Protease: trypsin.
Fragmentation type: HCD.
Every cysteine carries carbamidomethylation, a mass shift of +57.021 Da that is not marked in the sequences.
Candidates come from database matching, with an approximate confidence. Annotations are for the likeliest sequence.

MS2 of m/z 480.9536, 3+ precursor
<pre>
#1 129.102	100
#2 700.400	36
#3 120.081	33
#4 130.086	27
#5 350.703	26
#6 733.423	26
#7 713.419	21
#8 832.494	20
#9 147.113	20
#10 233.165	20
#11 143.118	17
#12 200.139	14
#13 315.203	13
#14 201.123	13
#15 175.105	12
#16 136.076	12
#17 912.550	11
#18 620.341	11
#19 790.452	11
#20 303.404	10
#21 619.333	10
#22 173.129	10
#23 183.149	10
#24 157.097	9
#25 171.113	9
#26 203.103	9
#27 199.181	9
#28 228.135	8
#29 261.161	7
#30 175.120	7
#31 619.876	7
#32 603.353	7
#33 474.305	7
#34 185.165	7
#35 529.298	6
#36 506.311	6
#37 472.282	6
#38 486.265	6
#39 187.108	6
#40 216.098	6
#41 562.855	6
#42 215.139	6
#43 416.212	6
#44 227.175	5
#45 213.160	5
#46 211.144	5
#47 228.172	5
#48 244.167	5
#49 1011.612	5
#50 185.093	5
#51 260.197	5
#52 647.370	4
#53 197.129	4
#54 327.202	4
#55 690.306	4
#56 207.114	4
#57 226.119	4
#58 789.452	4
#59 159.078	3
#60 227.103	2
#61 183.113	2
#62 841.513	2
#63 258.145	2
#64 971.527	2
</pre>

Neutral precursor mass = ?
Using (m/z − 1.00728) × 3, the mass is 1439.839 Da.

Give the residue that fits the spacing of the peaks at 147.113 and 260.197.
The gap comes to 113.084. The residue that fits is leucine or isoleucine (L/I), residue mass 113.084.

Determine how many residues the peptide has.
13 residues.

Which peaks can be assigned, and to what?
y1 = 147.11, y2 = 260.20, y6 = 713.42, y7 = 841.51, y8 = 912.55, y9 = 1011.61, y9²⁺ = 506.31, y10²⁺ = 562.86, y11²⁺ = 619.88, b2 = 203.10, b5 = 529.30, y1-H2O = 129.10, y1-NH3 = 130.09, b2-H2O = 185.09, a2 = 175.11, int NLV = 327.20

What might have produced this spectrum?
TTNLVAKPDQLIK
Certainty: 0.99
Looks chimeric with: KVIFSAPAK (2+, m/z 480.80): b2 = 228.17, y3 = 315.20, y6 = 620.34, y7 = 733.42, y8 = 832.49